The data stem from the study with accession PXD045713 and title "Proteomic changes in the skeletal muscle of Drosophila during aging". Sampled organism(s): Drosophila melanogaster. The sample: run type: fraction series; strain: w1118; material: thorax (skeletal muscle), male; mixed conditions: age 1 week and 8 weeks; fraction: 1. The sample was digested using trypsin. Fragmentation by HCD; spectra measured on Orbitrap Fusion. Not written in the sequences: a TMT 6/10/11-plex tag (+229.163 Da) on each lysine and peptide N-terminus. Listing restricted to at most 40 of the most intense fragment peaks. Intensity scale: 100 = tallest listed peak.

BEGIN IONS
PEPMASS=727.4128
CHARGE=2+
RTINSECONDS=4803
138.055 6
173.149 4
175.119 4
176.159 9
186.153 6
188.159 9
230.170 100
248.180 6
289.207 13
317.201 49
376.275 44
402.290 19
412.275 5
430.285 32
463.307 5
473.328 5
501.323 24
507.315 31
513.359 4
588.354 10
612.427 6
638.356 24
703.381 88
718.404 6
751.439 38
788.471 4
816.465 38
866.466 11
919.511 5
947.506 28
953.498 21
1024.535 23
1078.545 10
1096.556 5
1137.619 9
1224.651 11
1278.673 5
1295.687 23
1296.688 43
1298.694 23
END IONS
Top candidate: SIASDLMMK
Certainty: 0.99
Mods: only the fixed ones; Taxon: Drosophila melanogaster; Residues whose order the peaks leave open: none
Peaks accounted for: 230.17 -> whole tag, 289.21 -> a1, 317.20 -> b1, 376.28 -> y1, 402.29 -> a2, 412.28 -> b2-H2O, 430.29 -> b2, 473.33 -> a3, 501.32 -> b3, 507.32 -> y2, 588.35 -> b4, 638.36 -> y3, 703.38 -> b5, 718.40 -> precursor-H2O 2+, 751.44 -> y4, 788.47 -> a6, 816.47 -> b6, 866.47 -> y5, 919.51 -> a7, 947.51 -> b7, 953.50 -> y6, 1024.54 -> y7, 1078.55 -> b8, 1137.62 -> y8